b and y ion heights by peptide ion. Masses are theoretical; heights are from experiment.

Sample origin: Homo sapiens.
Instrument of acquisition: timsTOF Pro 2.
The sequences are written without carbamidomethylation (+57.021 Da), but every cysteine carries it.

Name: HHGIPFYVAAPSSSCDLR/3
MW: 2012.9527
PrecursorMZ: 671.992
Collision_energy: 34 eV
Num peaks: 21
288.20 21 y2
325.65 33 y5++
332.15 32 b3
426.71 44 b7++
445.23 19 b4
461.21 54 y8++
476.25 29 b8++
496.73 45 y9++
511.76 41 b9++
542.28 19 b5
650.29 18 y5
689.35 23 b6
737.32 15 y6
824.36 23 y7
852.42 20 b7
921.41 100 y8
951.48 25 b8
992.45 14 y9
1063.48 12 y10
1093.56 11 b10
1472.68 26 y13

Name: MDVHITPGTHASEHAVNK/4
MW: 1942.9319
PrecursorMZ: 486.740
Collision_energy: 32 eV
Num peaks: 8
360.22 51 y3
431.26 48 y4
483.20 86 b4
596.29 100 b5
624.31 71 y12++
697.33 88 b6
855.43 53 y8
952.46 54 b9

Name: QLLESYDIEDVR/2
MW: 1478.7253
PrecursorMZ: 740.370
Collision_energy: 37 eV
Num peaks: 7
571.31 96 b5
631.34 100 y5
746.37 36 y6
909.43 84 y7
1091.53 80 b9
1125.51 76 y9
1238.59 67 y10

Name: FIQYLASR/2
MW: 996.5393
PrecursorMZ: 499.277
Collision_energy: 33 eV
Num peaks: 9
261.16 14 b2
262.15 49 y2
333.19 25 y3
389.22 15 b3
446.27 38 y4
552.28 24 b4
609.34 48 y5
737.39 100 y6
850.48 17 y7

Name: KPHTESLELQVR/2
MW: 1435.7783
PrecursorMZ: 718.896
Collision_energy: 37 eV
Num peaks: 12
226.15 95 b2
363.21 37 b3
515.33 51 y4
644.37 39 y5
680.34 25 b6
844.49 53 y7
922.46 54 b8
973.53 50 y8
1074.58 18 y9
1211.64 22 y10
1262.67 36 b11
1308.69 100 y11

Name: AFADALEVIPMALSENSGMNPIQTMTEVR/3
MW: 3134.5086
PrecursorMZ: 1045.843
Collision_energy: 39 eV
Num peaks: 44
219.11 17 b2
274.19 20 y2
290.15 16 b3
403.23 12 y3
405.18 17 b4
432.72 14 y7++
476.21 41 b5
489.26 11 y8++
504.28 42 y4
537.78 31 y9++
589.30 41 b6
594.81 27 y10++
635.32 23 y5
660.33 18 y11++
688.84 38 y12++
718.34 60 b7
732.35 23 y13++
736.37 41 y6
789.37 13 y14++
817.41 73 b8
864.42 35 y7
897.41 2 y16++
930.49 100 b9
953.95 14 y17++
977.51 28 y8
989.47 16 y18++
1027.55 10 b10
1054.99 14 y19++
1074.56 41 y9
1103.52 23 y20++
1158.59 14 b11
1160.06 19 y21++
1188.60 25 y10
1209.59 20 y22++
1229.62 10 b12
1274.12 27 y23++
1319.64 12 y11
1330.66 12 y24++
1342.71 8 b13
1376.67 10 y12
1423.69 14 y26++
1463.70 14 y13
1577.74 4 y14
1672.83 7 b16

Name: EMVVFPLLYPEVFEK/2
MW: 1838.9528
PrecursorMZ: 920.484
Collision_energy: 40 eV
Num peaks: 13
261.09 100 b2
360.16 84 b3
459.23 90 b4
606.30 69 b5
703.35 98 b6
748.39 35 y6
911.45 47 y7
929.52 33 b8
1024.54 90 y8
1137.62 29 y9
1234.67 72 y10
1381.74 53 y11
1480.81 57 y12

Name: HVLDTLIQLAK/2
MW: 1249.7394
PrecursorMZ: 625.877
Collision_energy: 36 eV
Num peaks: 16
237.13 41 b2
331.23 100 y3
350.22 56 b3
459.29 40 y4
465.25 30 b4
566.29 50 b5
572.38 55 y5
679.38 38 b6
685.46 14 y6
792.46 61 b7
901.54 39 y8
920.52 21 b8
1014.62 6 y9
1033.60 15 b9
1104.64 15 b10
1113.69 18 y10

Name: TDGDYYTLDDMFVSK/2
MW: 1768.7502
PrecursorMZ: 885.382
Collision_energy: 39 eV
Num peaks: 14
389.13 100 b4
480.28 60 y4
552.19 71 b5
611.32 63 y5
715.26 81 b6
726.35 26 y6
816.30 62 b7
841.38 57 y7
929.39 61 b8
954.46 60 y8
1055.51 61 y9
1218.57 53 y10
1381.63 39 y11
1553.68 35 y13

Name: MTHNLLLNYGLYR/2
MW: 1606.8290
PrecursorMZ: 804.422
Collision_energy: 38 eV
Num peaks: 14
338.18 100 y2
370.15 66 b3
484.20 95 b4
597.28 63 b5
710.37 99 b6
785.39 67 y6
823.45 33 b7
898.48 42 y7
937.49 73 b8
1011.56 62 y8
1100.56 48 b9
1124.65 33 y9
1238.69 66 y10
1375.75 60 y11

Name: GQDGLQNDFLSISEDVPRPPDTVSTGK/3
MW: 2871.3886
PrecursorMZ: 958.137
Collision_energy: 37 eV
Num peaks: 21
471.22 69 b5
577.81 55 y11++
592.33 89 y6
599.28 49 b6
627.35 50 y12++
713.32 56 b7
792.90 58 y15++
828.35 53 b8
849.44 51 y16++
892.95 32 y17++
1088.50 44 b10
1137.57 61 y21++
1154.62 100 y11
1175.53 54 b11
1201.60 42 y22++
1253.68 50 y12
1258.14 46 y23++
1286.65 45 y24++
1288.62 57 b12
1344.16 84 y25++
1497.75 36 y14

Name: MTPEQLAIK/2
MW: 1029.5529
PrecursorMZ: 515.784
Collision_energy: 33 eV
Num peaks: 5
260.20 56 y2
444.32 50 y4
572.38 30 y5
701.42 50 y6
798.47 100 y7

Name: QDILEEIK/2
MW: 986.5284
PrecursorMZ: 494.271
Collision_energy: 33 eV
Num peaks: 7
260.20 43 y2
389.24 72 y3
470.26 61 b4
518.28 100 y4
631.37 93 y5
744.45 68 y6
859.48 92 y7

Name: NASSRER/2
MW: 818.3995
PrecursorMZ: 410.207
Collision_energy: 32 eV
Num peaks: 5
304.16 84 y2
516.25 76 b5
547.29 74 y4
634.33 100 y5
705.36 88 y6